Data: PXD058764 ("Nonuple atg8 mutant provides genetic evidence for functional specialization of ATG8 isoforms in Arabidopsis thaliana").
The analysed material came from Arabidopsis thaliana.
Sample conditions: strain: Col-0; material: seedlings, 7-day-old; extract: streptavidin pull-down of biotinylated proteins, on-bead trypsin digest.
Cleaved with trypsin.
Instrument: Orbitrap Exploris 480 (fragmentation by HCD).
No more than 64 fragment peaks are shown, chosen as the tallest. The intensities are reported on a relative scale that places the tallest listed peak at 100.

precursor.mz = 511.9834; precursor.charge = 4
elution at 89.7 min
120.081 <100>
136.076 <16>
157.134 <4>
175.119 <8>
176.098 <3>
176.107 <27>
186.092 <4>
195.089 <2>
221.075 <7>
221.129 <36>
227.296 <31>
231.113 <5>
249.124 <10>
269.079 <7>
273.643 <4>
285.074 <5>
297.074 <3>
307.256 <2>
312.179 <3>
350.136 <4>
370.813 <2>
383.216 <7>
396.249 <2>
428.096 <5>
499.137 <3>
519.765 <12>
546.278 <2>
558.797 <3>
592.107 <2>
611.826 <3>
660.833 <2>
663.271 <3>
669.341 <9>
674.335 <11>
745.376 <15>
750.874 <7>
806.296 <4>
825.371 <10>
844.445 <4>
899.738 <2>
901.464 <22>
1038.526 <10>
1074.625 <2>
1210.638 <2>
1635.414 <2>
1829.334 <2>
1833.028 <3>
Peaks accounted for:
  175.119 y1
  312.179 y2
  383.216 y3
  546.278 y4
  273.643 y4++
  674.335 y6
  745.376 y7
  844.445 y8
  901.464 y9
  1038.526 y10
  519.765 y10++
  611.826 y12++
  669.341 y13++
  750.874 y14++
  825.371 y15++
  249.124 b2
  660.833 y13-NH3++
  231.113 b2-H2O
  221.129 a2
  195.089 internal HG
  269.079 internal FC[+45.9877]-CO
  297.074 internal FC[+45.9877]
  350.136 internal YDA
  428.096 internal C[+45.9877]YD
  120.081 F immonium
  136.076 Y immonium
What it could be: {"FTFC[+45.9877]YDALHGVAGAYAHR": 0.99}
Molecular formula: C93H129N25O24S2
Observed mass: 2043.904 Da